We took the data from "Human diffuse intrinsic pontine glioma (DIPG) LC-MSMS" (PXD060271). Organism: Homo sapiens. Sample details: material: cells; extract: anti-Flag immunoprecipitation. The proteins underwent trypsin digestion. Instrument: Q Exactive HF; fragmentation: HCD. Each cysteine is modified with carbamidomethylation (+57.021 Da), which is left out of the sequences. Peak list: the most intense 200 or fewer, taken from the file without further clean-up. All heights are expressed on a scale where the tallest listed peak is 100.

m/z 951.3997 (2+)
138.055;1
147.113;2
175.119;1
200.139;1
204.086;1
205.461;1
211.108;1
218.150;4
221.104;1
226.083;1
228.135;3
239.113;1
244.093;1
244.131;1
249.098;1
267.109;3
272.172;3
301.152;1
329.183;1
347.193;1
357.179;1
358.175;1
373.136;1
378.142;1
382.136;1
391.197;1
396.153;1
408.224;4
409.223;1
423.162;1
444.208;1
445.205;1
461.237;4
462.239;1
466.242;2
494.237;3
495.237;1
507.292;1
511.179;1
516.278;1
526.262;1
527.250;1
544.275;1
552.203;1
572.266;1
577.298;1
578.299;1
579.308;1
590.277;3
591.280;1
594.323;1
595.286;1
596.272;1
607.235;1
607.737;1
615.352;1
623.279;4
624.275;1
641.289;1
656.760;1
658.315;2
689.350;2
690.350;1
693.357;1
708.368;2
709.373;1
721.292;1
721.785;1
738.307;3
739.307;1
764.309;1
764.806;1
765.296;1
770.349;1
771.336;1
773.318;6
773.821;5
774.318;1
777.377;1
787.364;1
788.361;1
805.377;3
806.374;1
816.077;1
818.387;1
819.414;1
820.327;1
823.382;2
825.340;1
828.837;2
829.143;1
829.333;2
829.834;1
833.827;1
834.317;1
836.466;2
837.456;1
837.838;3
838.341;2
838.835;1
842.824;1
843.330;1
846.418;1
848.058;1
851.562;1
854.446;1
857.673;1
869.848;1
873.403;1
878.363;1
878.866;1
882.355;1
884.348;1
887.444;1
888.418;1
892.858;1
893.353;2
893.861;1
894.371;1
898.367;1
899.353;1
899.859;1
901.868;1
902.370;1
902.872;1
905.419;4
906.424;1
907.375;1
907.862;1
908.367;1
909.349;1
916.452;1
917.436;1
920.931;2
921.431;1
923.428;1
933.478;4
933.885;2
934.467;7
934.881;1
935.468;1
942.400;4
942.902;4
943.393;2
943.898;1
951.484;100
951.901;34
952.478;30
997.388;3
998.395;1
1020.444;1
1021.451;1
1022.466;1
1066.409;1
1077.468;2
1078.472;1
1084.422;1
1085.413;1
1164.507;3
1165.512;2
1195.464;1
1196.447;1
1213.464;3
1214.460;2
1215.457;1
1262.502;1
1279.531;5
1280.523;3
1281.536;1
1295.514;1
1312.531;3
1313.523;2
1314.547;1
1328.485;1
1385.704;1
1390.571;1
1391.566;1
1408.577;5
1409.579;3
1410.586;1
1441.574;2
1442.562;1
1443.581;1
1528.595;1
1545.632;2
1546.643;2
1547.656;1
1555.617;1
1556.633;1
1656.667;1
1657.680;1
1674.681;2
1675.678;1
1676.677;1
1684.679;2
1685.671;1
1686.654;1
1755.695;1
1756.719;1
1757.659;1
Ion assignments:
m/z 773.318: y(14)++
m/z 1279.531: y(12)
m/z 1408.577: y(13)
m/z 773.821: y(14)++ isotope
m/z 942.902: parent-H2O++ isotope
m/z 218.150: y(2)
m/z 905.419: y(8)
m/z 461.237: y(4)
m/z 623.279: b(5)
m/z 942.400: parent-H2O++
m/z 1164.507: y(11)
m/z 1409.579: y(13) isotope
m/z 1213.464: b(11)
m/z 590.277: y(5)
m/z 1312.531: b(12)
m/z 997.388: b(9)
m/z 494.237: b(4)
m/z 738.307: b(6)
m/z 837.838: y(15)++
m/z 228.135: b(2)
m/z 267.109: internal EH
m/z 1441.574: b(13)
m/z 1077.468: y(10)
m/z 829.333: y(15)-NH3++
m/z 838.341: y(15)++ isotope
m/z 1545.632: y(14)
m/z 147.113: y(1)
m/z 1165.512: y(11) isotope
m/z 689.350: y(6)
m/z 893.353: y(16)-NH3++
m/z 1214.460: b(11) isotope
m/z 1684.679: b(15)
m/z 828.837: y(15)-H2O++
m/z 1546.643: y(14) isotope
m/z 1674.681: y(15)
m/z 466.242: a(4)
m/z 998.395: b(9) isotope
m/z 825.340: b(7)
m/z 906.424: y(8) isotope
m/z 1685.671: b(15) isotope
m/z 774.318: y(14)++ 2nd isotope
m/z 843.330: b(15)++ isotope
m/z 357.179: b(3)
m/z 1675.678: y(15) isotope
m/z 329.183: a(3)
m/z 1195.464: b(11)-H2O
m/z 1410.586: y(13) 2nd isotope
m/z 347.193: y(3)
m/z 902.370: y(16)++ isotope
m/z 1078.472: y(10) isotope
m/z 739.307: b(6) isotope
m/z 1390.571: y(13)-H2O
m/z 893.861: y(16)-NH3++ isotope
m/z 1020.444: y(9)
m/z 1755.695: b(16)
m/z 211.108: b(2)-NH3
m/z 249.098: internal EH-H2O
m/z 842.824: b(15)++
m/z 829.834: y(15)-NH3++ isotope
m/z 244.093: internal EN
m/z 690.350: y(6) isotope
m/z 396.153: internal EHE
m/z 901.868: y(16)++
m/z 1391.566: y(13)-H2O isotope
m/z 607.235: b(11)++
m/z 1556.633: b(14) isotope
m/z 838.835: y(15)++ 2nd isotope
m/z 892.858: y(16)-H2O++
m/z 1555.617: b(14)
m/z 1196.447: b(11)-NH3
m/z 595.286: a(5)
m/z 444.208: y(4)-NH3
m/z 1656.667: y(15)-H2O
m/z 818.387: y(7)
m/z 591.280: y(5) isotope
m/z 200.139: a(2)
m/z 462.239: y(4) isotope
m/z 1657.680: y(15)-H2O isotope
m/z 226.083: internal EN-H2O
m/z 764.309: y(14)-H2O++
m/z 378.142: internal EHE-H2O
m/z 721.292: b(13)++
m/z 1084.422: b(10)
m/z 1676.677: y(15) 2nd isotope
m/z 511.179: internal EHED
m/z 382.136: internal HED
m/z 882.355: b(8)
m/z 1066.409: b(10)-H2O
m/z 878.866: b(16)++ isotope
m/z 1262.502: y(12)-NH3
m/z 572.266: y(5)-H2O
m/z 764.806: y(14)-H2O++ isotope
m/z 1528.595: y(14)-NH3
m/z 495.237: b(4) isotope
m/z 1215.457: b(11) 2nd isotope
m/z 902.872: y(16)++ 2nd isotope
m/z 878.363: b(16)++
m/z 833.827: b(15)-H2O++
m/z 239.113: internal EH-CO
m/z 1547.656: y(14) 2nd isotope
m/z 607.737: b(11)++ isotope
m/z 834.317: b(15)-NH3++
m/z 1295.514: b(12)-NH3
m/z 869.848: b(16)-NH3++
m/z 373.136: internal ENE
m/z 1021.451: y(9) isotope
Interpretation: VQEHEDSGDSEVENEAK
Assignment confidence: secure, 99%
Modified residues: none
Calculated mass: 1900.7923 Da
Matched intensity: 38%
Bonds covered: 16 of 16
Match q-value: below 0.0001
Protein: U3 small nucleolar RNA-associated protein 18 homolog (UTP18, Q9Y5J1)
Location: 115-131
Species: Homo sapiens